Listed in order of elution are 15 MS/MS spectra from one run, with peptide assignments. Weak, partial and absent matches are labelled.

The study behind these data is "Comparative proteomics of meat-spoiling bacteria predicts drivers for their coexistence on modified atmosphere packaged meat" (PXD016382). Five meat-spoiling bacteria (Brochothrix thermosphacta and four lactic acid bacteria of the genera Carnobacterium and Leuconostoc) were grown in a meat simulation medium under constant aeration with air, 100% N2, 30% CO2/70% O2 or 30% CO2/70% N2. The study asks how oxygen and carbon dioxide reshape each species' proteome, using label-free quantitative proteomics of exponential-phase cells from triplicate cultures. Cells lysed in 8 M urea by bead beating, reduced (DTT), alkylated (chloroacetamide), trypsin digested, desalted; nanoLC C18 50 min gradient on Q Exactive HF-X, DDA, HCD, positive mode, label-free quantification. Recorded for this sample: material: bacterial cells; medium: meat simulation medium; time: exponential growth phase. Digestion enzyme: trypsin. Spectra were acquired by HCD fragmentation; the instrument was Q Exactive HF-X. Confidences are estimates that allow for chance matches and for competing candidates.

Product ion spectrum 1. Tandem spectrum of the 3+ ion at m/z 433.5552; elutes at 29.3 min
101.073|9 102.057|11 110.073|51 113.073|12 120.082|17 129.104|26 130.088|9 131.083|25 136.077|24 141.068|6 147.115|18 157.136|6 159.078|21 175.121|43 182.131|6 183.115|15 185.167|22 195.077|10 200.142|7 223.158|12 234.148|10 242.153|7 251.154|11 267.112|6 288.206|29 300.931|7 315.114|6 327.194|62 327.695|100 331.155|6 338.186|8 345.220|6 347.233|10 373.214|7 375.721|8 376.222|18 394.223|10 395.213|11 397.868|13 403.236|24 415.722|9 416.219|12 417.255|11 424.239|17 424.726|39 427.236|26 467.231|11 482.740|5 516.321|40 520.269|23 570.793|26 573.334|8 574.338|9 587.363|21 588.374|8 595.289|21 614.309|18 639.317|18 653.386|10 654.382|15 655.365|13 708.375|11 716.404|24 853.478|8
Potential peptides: {"ASTGEHEAVELR": 0.99}
Modified residues: none | Elemental formula: C53H87N17O21 | Neutral mass: 1297.644 Da | Residues whose order the peaks leave open: G4-E5
Labelled peaks: 175.121 is y1 +R, 288.206 is y2 +L, 417.255 is y3 +E, 516.321 is y4 +V, 587.363 is y5 +A, 716.404 is y6 +E, 427.236 is y7++ +H, 520.269 is y9++ +GE, 570.793 is y10++ +T, 614.309 is y11++ +S, 159.078 is b2 +AS, 141.068 is b2-H2O, 131.083 is a2, 102.057 is immonium E, 110.073 is immonium H

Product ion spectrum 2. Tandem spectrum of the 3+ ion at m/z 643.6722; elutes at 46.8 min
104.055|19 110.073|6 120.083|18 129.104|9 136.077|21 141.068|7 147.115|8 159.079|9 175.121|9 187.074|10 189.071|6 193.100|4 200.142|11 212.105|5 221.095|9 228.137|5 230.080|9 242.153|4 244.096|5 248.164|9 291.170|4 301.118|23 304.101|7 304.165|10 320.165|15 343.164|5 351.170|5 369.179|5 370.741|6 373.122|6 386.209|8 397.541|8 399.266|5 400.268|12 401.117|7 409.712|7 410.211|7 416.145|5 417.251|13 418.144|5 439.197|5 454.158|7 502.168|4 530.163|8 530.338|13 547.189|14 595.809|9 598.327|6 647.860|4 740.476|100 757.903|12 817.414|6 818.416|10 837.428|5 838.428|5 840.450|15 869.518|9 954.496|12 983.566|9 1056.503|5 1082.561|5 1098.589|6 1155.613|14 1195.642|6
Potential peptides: {"ADNIGYVLQNPNHMITK with an M+1 precursor": 0.99}
Modified residues: none | Elemental formula: C84H134N24O26S | Neutral mass: 1927.995 Da (M+1 peak) | Residues whose order the peaks leave open: A1-D2, G5-Y6, P11-I15
Labelled peaks: 147.115 is y1 +K, 248.164 is y2 +T, 840.450 is y7, 954.496 is y8 +N, 1082.561 is y9 +Q, 1195.642 is y10 +L, 598.327 is y10++, 647.860 is y11++ +V, 757.903 is y13++ +GY, 187.074 is b2 +AD, 301.118 is b3 +N, 129.104 is y1-H2O, 159.079 is a2, 320.165 is GYV internal, 343.164 is DNI internal, 104.055 is immonium M, 110.073 is immonium H, 136.077 is immonium Y

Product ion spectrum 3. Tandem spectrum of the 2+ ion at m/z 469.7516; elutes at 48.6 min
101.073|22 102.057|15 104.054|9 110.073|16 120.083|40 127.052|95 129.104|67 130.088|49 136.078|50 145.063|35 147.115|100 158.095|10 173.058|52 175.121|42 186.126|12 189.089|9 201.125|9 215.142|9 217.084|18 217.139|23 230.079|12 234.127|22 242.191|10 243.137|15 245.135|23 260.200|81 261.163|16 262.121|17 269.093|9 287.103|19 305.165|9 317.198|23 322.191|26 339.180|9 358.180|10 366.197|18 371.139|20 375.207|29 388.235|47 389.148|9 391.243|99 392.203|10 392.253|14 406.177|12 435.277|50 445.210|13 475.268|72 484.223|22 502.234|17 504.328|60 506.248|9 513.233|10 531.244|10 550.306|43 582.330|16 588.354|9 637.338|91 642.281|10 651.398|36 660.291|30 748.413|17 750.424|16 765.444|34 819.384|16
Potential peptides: {"GDNFIMLK with an M+1 precursor": 0.99}
Modified residues: none | Elemental formula: C42H68N10O12S | Neutral mass: 937.489 Da (M+1 peak) | Residues whose order the peaks leave open: G1-D2
Labelled peaks: 147.115 is y1 +K, 260.200 is y2 +L, 391.243 is y3 +M, 504.328 is y4 +I, 651.398 is y5 +F, 765.444 is y6 +N, 173.058 is b2 +GD, 287.103 is b3 +N, 129.104 is y1-H2O, 130.088 is y1-NH3, 242.191 is y2-H2O, 748.413 is y6-NH3, 269.093 is b3-H2O, 660.291 is b6-H2O, 145.063 is a2, 375.207 is NFI internal, 392.203 is FIM internal, 506.248 is NFIM internal, 104.054 is immonium M, 120.083 is immonium F

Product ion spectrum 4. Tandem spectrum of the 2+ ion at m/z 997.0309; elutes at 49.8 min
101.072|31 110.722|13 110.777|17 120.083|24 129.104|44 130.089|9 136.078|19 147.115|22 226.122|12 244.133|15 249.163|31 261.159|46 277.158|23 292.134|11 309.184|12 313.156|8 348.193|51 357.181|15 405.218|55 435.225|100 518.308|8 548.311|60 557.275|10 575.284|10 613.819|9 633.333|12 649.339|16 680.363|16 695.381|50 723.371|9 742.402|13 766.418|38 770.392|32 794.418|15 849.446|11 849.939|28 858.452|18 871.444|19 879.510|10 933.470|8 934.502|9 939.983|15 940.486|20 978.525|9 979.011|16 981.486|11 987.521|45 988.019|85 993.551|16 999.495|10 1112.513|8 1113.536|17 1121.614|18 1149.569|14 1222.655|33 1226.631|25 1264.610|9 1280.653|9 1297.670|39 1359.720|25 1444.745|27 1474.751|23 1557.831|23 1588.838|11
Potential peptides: {"LYQLDHTQNLAFLSSNK with an M+1 precursor": 0.99}
Modified residues: none | Elemental formula: C89H138N24O28 | Neutral mass: 1992.047 Da (M+1 peak) | Residues whose order the peaks leave open: none
Labelled peaks: 147.115 is y1 +K, 261.159 is y2 +N, 348.193 is y3 +S, 435.225 is y4 +S, 548.311 is y5 +L, 695.381 is y6 +F, 766.418 is y7 +A, 879.510 is y8 +L, 993.551 is y9 +N, 1121.614 is y10 +Q, 1222.655 is y11 +T, 1359.720 is y12 +H, 680.363 is y12++, 1474.751 is y13 +D, 794.418 is y14++ +L, 858.452 is y15++ +Q, 939.983 is y16++ +Y, 277.158 is b2 +LY, 405.218 is b3 +Q, 518.308 is b4 +L, 633.333 is b5 +D, 770.392 is b6 +H, 871.444 is b7 +T, 999.495 is b8 +Q, 1113.536 is b9 +N, 557.275 is b9++, 1226.631 is b10 +L, 613.819 is b10++, 1297.670 is b11 +A, 649.339 is b11++, 1444.745 is b12 +F, 1557.831 is b13 +L, 129.104 is y1-H2O, 130.089 is y1-NH3, 244.133 is y2-NH3, 849.446 is y15-H2O++, 849.939 is y15-NH3++, 981.486 is b8-H2O, 1280.653 is b11-NH3, 249.163 is a2, 742.402 is a6, 987.521 is parent-H2O++, 988.019 is parent-NH3++, 292.134 is YQ internal, 357.181 is QLD internal, 101.072 is immonium Q, 120.083 is immonium F, 136.078 is immonium Y, 940.486 is y16++ 13C

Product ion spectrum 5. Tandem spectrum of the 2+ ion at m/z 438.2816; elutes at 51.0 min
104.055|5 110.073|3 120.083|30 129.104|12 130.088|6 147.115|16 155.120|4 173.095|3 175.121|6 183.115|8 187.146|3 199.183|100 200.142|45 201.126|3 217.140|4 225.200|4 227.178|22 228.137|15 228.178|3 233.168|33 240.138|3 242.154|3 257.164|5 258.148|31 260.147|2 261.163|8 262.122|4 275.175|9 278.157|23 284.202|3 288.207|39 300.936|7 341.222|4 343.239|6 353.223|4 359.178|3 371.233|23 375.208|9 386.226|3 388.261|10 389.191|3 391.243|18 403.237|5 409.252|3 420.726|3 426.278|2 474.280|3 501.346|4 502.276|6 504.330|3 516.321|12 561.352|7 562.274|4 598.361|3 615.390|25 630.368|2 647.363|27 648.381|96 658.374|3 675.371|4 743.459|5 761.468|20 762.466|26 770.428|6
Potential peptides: {"LLSGILMK with an M+1 precursor": 0.99}
Modified residues: none | Elemental formula: C40H75N9O10S | Source protein: Beta-lactamase class C and other penicillin binding proteins (C122C_0960, A0A9Q3XUF8) | Residues: 217-224 | Neutral mass: 874.549 Da (M+1 peak) | Residues whose order the peaks leave open: none
Labelled peaks: 147.115 is y1 +K, 278.157 is y2 +M, 391.243 is y3 +L, 504.330 is y4 +I, 561.352 is y5 +G, 648.381 is y6 +S, 761.468 is y7 +L, 227.178 is b2 +LL, 371.233 is b4 +SG, 129.104 is y1-H2O, 130.088 is y1-NH3, 260.147 is y2-H2O, 630.368 is y6-H2O, 743.459 is y7-H2O, 353.223 is b4-H2O, 199.183 is a2, 343.239 is a4, 183.115 is LS-H2O internal, 201.126 is LS internal, 240.138 is LSG-H2O internal, 258.148 is LSG internal, 284.202 is GIL internal, 104.055 is immonium M, 762.466 is y7 13C

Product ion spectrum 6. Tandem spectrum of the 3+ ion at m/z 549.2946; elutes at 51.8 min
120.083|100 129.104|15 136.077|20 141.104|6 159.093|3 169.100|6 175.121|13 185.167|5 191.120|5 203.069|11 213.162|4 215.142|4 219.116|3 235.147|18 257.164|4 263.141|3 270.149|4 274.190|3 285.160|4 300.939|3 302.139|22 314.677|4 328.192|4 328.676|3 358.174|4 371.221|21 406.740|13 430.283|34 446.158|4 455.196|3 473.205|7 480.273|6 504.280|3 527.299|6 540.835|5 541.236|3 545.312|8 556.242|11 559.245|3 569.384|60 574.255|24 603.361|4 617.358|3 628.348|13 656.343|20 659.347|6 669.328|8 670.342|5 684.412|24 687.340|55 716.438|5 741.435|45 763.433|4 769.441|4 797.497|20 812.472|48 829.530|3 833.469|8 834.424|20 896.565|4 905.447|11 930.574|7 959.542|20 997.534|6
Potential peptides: {"KGGDDTLFALTN(-17.03)GVVR": 0.75}
Neutral mass: 1644.862 Da
Labelled peaks: 175.121 is y1 +R, 274.190 is y2 +V, 430.283 is y4 +GV, 527.299 is y5 +N(-17.03), 628.348 is y6 +T, 314.677 is y6++, 741.435 is y7 +L, 371.221 is y7++, 812.472 is y8 +A, 406.740 is y8++, 959.542 is y9 +F, 480.273 is y9++, 358.174 is b4, 473.205 is b5 +D, 574.255 is b6 +T, 687.340 is b7 +L, 905.447 is b9 +FA, 257.164 is y2-NH3, 169.100 is b2-NH3, 455.196 is b5-H2O, 556.242 is b6-H2O, 669.328 is b7-H2O, 659.347 is a7, 191.120 is FA-CO internal, 215.142 is TL internal, 219.116 is FA internal, 120.083 is immonium F

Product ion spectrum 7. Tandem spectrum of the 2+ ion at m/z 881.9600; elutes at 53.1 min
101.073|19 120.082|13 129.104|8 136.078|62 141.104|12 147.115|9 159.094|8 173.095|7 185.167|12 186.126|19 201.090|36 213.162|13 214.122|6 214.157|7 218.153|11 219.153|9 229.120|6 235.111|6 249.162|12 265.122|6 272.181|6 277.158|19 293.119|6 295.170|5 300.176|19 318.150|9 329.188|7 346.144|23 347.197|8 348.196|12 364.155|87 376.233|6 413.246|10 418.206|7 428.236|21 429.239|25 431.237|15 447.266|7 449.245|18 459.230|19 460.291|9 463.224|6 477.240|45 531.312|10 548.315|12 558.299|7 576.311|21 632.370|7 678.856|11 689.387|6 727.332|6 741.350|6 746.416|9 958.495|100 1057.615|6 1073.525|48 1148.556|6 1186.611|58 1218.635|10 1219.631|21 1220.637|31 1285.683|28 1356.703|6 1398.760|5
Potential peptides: {"EAYLVLDPDNTALEAK with an M+1 precursor": 0.99}
Modified residues: none | Elemental formula: C78H124N18O28 | Neutral mass: 1761.905 Da (M+1 peak) | Residues whose order the peaks leave open: E1-A2, P8-D9, T11-L13
Labelled peaks: 147.115 is y1 +K, 218.153 is y2 +A, 347.197 is y3 +E, 632.370 is y6 +TAL, 746.416 is y7 +N, 958.495 is y9 +PD, 1073.525 is y10 +D, 1186.611 is y11 +L, 1285.683 is y12 +V, 1398.760 is y13 +L, 201.090 is b2 +EA, 364.155 is b3 +Y, 477.240 is b4 +L, 576.311 is b5 +V, 129.104 is y1-H2O, 329.188 is y3-H2O, 346.144 is b3-H2O, 459.230 is b4-H2O, 558.299 is b5-H2O, 173.095 is a2, 449.245 is a4, 548.315 is a5, 185.167 is LV-CO internal, 213.162 is LV internal, 229.120 is LD internal, 235.111 is AY internal, 249.162 is YL-CO internal, 277.158 is YL internal, 348.196 is AYL internal, 447.266 is AYLV internal, 136.078 is immonium Y

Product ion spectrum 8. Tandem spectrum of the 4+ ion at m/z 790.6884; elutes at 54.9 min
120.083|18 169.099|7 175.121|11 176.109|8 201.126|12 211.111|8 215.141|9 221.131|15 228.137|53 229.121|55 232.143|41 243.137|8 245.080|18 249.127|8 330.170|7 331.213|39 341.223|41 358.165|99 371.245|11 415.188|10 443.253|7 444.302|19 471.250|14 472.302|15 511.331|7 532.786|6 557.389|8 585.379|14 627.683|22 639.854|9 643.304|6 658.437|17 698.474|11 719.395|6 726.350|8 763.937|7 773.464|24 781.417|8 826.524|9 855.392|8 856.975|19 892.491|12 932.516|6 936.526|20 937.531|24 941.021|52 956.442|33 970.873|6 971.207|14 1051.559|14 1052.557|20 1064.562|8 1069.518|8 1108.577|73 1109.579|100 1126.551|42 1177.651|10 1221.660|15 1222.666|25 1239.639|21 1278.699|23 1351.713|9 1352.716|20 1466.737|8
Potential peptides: {"FTSNLRPFTLTPAGETDDKQLQLITPVR with an M+1 precursor": 0.90}
Modified residues: none | Elemental formula: C141H228N38O44 | Neutral mass: 3158.724 Da (M+1 peak) | Residues whose order the peaks leave open: F1-T2, S3-R6, P7-T9, G14-E15, T16-L21, Q22-L23, I24-T25, P26-V27
Labelled peaks: 175.121 is y1 +R, 371.245 is y3 +PV, 585.379 is y5 +IT, 826.524 is y7 +QL, 763.937 is y13++, 856.975 is y15++ +GE, 892.491 is y16++ +A, 941.021 is y17++ +P, 627.683 is y17+++, 970.873 is y26+++, 249.127 is b2 +FT, 719.395 is b6, 1064.562 is b9 +PFT, 532.786 is b9++, 1177.651 is b10 +L, 1278.699 is b11 +T, 639.854 is b11++, 228.137 is y4-NH3++, 341.223 is y6-NH3++, 221.131 is a2, 120.083 is immonium F, 971.207 is y26+++ 13C

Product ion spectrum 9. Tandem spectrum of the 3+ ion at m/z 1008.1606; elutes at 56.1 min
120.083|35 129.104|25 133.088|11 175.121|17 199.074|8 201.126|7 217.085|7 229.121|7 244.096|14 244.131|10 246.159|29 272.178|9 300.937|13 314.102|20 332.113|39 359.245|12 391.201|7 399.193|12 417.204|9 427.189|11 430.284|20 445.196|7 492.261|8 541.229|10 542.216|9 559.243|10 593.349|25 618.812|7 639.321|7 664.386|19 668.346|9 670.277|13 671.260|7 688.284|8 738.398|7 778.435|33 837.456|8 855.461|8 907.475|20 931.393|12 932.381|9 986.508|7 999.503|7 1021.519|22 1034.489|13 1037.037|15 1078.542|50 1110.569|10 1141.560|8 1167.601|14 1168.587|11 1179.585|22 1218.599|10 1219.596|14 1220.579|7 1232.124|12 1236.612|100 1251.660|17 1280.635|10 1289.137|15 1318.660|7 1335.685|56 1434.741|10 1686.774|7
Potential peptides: {"ESDLNENFTFDKFVVGTGNENAYAIAR with an M+1 precursor": 0.99}
Modified residues: none | Elemental formula: C133H197N35O46 | Neutral mass: 3021.460 Da (M+1 peak) | Residues whose order the peaks leave open: E1-S2, F10-D11, K12-F13
Labelled peaks: 175.121 is y1 +R, 246.159 is y2 +A, 359.245 is y3 +I, 430.284 is y4 +A, 593.349 is y5 +Y, 664.386 is y6 +A, 778.435 is y7 +N, 907.475 is y8 +E, 1021.519 is y9 +N, 1078.542 is y10 +G, 1179.585 is y11 +T, 1236.612 is y12 +G, 618.812 is y12++, 1335.685 is y13 +V, 668.346 is y13++, 1434.741 is y14 +V, 855.461 is y16++ +KF, 986.508 is y18++ +FD, 1037.037 is y19++ +T, 1110.569 is y20++ +F, 1167.601 is y21++ +N, 1232.124 is y22++ +E, 1289.137 is y23++ +N, 217.085 is b2 +ES, 332.113 is b3 +D, 445.196 is b4 +L, 559.243 is b5 +N, 688.284 is b6 +E, 1686.774 is b14, 1218.599 is y12-H2O, 1219.596 is y12-NH3, 1318.660 is y13-NH3, 1280.635 is y23-NH3++, 199.074 is b2-H2O, 314.102 is b3-H2O, 427.189 is b4-H2O, 541.229 is b5-H2O, 542.216 is b5-NH3, 670.277 is b6-H2O, 671.260 is b6-NH3, 931.393 is b8-H2O, 932.381 is b8-NH3, 417.204 is a4, 201.126 is DL-CO internal, 229.121 is DL internal, 244.096 is NE internal, 244.131 is DK internal, 391.201 is FDK internal, 120.083 is immonium F

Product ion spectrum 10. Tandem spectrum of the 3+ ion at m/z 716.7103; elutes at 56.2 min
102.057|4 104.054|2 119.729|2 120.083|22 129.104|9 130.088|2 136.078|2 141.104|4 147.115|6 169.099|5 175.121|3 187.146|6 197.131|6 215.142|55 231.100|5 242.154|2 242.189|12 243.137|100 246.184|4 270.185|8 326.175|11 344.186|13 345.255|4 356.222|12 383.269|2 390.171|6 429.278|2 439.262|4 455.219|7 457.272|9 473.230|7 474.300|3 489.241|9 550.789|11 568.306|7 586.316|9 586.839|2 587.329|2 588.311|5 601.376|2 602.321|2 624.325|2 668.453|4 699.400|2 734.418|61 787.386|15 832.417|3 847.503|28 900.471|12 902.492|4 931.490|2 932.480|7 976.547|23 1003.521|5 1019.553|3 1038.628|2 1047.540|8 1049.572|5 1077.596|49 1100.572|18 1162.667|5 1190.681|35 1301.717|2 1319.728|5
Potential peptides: {"VRGDVMEIFPASEDELALR with an M+1 precursor": 0.90}
Modified residues: none | Elemental formula: C93H151N25O31S | Neutral mass: 2147.109 Da (M+1 peak) | Residues whose order the peaks leave open: V1-E7, S12-D14, E15-L18
Labelled peaks: 175.121 is y1 +R, 601.376 is y5, 932.480 is y8 +SED, 1003.521 is y9 +A, 1100.572 is y10 +P, 550.789 is y10++, 624.325 is y11++ +F, 787.386 is b7, 900.471 is b8 +I, 1047.540 is b9 +F, 1019.553 is a9, 102.057 is immonium E, 104.054 is immonium M, 120.083 is immonium F

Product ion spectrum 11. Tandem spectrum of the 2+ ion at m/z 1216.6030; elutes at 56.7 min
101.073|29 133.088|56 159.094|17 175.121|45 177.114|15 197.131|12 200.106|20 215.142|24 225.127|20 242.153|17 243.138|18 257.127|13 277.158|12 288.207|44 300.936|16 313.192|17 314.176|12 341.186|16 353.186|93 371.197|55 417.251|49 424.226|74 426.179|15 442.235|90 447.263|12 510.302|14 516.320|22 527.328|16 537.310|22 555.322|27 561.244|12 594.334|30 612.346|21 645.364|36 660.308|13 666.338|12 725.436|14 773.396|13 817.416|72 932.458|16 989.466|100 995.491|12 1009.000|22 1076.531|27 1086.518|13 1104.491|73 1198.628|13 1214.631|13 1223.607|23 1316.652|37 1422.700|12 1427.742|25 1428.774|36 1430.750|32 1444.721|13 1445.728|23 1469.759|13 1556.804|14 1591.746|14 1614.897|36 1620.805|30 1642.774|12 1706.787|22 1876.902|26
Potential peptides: {"ELQALGLDM(+15.99)QVLDGDGDEVELR with an M+1 precursor": 0.99}
Modified residues: oxidation on M9 | Elemental formula: C101H167N27O40S | Source protein: DNA-directed RNA polymerase subunit beta (rpoB, A0A9Q3SW08) | Residues: 1132-1153 | Neutral mass: 2431.191 Da (M+1 peak) | Residues whose order the peaks leave open: E1-L2, G14-D15, G16-D17
Labelled peaks: 175.121 is y1 +R, 288.207 is y2 +L, 417.251 is y3 +E, 516.320 is y4 +V, 645.364 is y5 +E, 817.416 is y7 +GD, 989.466 is y9 +GD, 1104.491 is y10 +D, 1316.652 is y12 +VL, 1444.721 is y13 +Q, 1591.746 is y14 +M(+15.99), 1706.787 is y15 +D, 995.491 is y18++ +LGL, 243.138 is b2 +EL, 371.197 is b3 +Q, 442.235 is b4 +A, 555.322 is b5 +L, 612.346 is b6 +G, 725.436 is b7 +L, 1214.631 is b11, 1642.774 is y15-CH4SO, 1086.518 is y20-NH3++, 225.127 is b2-H2O, 353.186 is b3-H2O, 424.226 is b4-H2O, 537.310 is b5-H2O, 594.334 is b6-H2O, 215.142 is a2, 527.328 is a5, 200.106 is QA internal, 242.153 is LQ internal, 313.192 is LQA internal, 101.073 is immonium Q, 1445.728 is y13 13C

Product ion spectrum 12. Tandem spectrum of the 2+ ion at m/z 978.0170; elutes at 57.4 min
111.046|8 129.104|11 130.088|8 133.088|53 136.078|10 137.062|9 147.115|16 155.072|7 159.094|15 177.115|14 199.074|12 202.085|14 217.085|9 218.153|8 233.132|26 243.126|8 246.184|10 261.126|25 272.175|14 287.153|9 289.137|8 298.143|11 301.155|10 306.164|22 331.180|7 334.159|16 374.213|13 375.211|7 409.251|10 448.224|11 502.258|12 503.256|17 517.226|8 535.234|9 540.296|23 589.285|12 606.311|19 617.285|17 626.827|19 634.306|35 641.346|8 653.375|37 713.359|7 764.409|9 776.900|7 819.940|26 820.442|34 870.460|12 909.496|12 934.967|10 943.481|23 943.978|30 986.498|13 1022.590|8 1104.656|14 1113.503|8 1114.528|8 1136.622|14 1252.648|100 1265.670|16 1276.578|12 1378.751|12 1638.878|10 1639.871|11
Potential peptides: {"ESVPYLENLQQPFYVK with an M+1 precursor": 0.99}
Modified residues: none | Elemental formula: C92H136N20O27 | Neutral mass: 1954.019 Da (M+1 peak) | Residues whose order the peaks leave open: E1-S2, P4-Y5, P12-F13
Labelled peaks: 147.115 is y1 +K, 246.184 is y2 +V, 409.251 is y3 +Y, 653.375 is y5 +PF, 909.496 is y7 +QQ, 1022.590 is y8 +L, 1136.622 is y9 +N, 1265.670 is y10 +E, 1378.751 is y11 +L, 1638.878 is y13 +PY, 819.940 is y13++, 217.085 is b2 +ES, 129.104 is y1-H2O, 130.088 is y1-NH3, 764.409 is y6-NH3, 199.074 is b2-H2O, 298.143 is b3-H2O, 374.213 is PYL internal, 503.256 is PYLE internal, 136.078 is immonium Y, 820.442 is y13++ 13C, 1639.871 is y13 13C

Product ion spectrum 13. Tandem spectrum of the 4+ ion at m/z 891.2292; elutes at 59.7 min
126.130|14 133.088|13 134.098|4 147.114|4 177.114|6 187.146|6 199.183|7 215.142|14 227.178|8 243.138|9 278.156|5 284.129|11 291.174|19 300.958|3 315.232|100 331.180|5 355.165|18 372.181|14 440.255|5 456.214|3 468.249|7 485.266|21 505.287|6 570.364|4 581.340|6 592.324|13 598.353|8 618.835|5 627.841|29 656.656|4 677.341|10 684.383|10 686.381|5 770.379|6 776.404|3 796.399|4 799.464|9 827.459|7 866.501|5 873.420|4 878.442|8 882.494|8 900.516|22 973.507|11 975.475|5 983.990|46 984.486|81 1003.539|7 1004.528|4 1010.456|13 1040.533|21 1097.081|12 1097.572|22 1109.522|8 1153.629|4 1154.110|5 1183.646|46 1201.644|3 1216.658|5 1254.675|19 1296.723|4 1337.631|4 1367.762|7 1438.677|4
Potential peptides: {"LTIDKDITPGEAIIIPDNTWHNVINVGDQVMK with an M+2 precursor": 0.80, "LTIDKDITPGEAIIIPDN(+0.98)TWHNVINVGDQVMK with an M+1 precursor": 0.15}
Either deamidation, or the instrument picked a heavier isotope.
Source protein: Cupin type-2 domain-containing protein (C122C_0152, A0ABP2B971) | Residues: 84-115 | Neutral mass: 3560.888 Da (M+2 peak)
Labelled peaks, taking the likeliest candidate: 147.114 is y1 +K, 278.156 is y2 +M, 505.287 is y4 +QV, 677.341 is y6 +GD, 776.404 is y7 +V, 1003.539 is y9 +IN, 1216.658 is y11 +NV, 983.990 is y17++, 1040.533 is y18++ +I, 1097.081 is y19++ +I, 215.142 is b2 +LT, 686.381 is b6, 799.464 is b7 +I, 900.516 is b8 +T, 1183.646 is b11 +PGE, 592.324 is b11++, 1254.675 is b12 +A, 627.841 is b12++, 1367.762 is b13 +I, 684.383 is b13++, 873.420 is y8-NH3, 975.475 is y17-NH3++, 618.835 is b12-H2O++, 187.146 is a2, 284.129 is PGE internal, 355.165 is PGEA internal, 468.249 is PGEAI internal, 581.340 is PGEAII internal, 984.486 is y17++ 13C

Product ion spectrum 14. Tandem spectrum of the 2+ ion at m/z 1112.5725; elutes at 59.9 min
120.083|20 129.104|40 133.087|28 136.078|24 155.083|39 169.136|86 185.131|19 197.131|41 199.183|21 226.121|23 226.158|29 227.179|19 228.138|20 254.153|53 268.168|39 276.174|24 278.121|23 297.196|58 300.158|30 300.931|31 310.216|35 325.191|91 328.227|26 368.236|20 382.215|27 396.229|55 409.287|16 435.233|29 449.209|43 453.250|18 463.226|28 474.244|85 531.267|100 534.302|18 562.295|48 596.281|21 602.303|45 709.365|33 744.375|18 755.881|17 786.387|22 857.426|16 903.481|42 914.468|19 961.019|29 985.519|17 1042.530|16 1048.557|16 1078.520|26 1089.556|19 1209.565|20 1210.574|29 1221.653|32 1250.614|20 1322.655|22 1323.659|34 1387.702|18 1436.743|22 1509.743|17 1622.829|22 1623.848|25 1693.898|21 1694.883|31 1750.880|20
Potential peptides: {"IADYVFKPNAEGFGIAGPVAGM": 0.99}
Modified residues: none | Elemental formula: C103H154N24O29S | Source protein: Aldehyde-alcohol dehydrogenase (adhE, A0AB35G039) | Residues: 303-324 | Neutral mass: 2223.130 Da | Residues whose order the peaks leave open: I1-A2, P8-N9, A10-G14, P18-V19, A20-M22
Labelled peaks: 278.121 is y3 +AGM, 474.244 is y5 +PV, 531.267 is y6 +G, 602.303 is y7 +A, 1387.702 is y15, 185.131 is b2 +IA, 300.158 is b3 +D, 463.226 is b4 +Y, 562.295 is b5 +V, 709.365 is b6 +F, 1048.557 is b9 +KPN, 1509.743 is b14, 1622.829 is b15 +I, 1693.898 is b16 +A, 1750.880 is b17 +G, 534.302 is a5, 226.121 is AGP internal, 228.138 is VAG internal, 254.153 is GPV internal, 268.168 is PVA internal, 325.191 is AGPV internal, 449.209 is ADYV internal, 120.083 is immonium F, 136.078 is immonium Y

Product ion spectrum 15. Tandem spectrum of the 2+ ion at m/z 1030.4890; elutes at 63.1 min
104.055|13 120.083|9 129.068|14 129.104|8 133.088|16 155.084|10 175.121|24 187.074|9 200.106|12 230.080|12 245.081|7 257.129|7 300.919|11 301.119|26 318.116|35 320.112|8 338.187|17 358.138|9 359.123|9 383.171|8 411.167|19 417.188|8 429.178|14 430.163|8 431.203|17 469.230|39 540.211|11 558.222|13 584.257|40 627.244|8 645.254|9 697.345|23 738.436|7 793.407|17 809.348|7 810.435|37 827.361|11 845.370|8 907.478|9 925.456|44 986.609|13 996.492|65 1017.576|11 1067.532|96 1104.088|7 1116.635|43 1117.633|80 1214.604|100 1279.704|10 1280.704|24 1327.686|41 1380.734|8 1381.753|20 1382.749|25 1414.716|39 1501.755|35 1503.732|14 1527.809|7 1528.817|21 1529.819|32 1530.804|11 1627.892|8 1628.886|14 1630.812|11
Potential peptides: {"GAAGGDESSLFAADLLDMYR with an M+1 precursor": 0.99}
Modified residues: none | Elemental formula: C88H135N23O32S | Neutral mass: 2058.963 Da (M+1 peak) | Residues whose order the peaks leave open: G1-A2, G5-D6
Labelled peaks: 175.121 is y1 +R, 338.187 is y2 +Y, 469.230 is y3 +M, 584.257 is y4 +D, 697.345 is y5 +L, 810.435 is y6 +L, 925.456 is y7 +D, 996.492 is y8 +A, 1067.532 is y9 +A, 1214.604 is y10 +F, 1327.686 is y11 +L, 1414.716 is y12 +S, 1501.755 is y13 +S, 1630.812 is y14 +E, 129.068 is b2 +GA, 200.106 is b3 +A, 257.129 is b4 +G, 429.178 is b6 +GD, 558.222 is b7 +E, 645.254 is b8 +S, 845.370 is b10 +SL, 793.407 is y6-NH3, 411.167 is b6-H2O, 540.211 is b7-H2O, 627.244 is b8-H2O, 827.361 is b10-H2O, 187.074 is AD internal, 230.080 is GGD internal, 245.081 is DE internal, 301.119 is AGGD internal, 359.123 is GGDE internal, 104.055 is immonium M, 120.083 is immonium F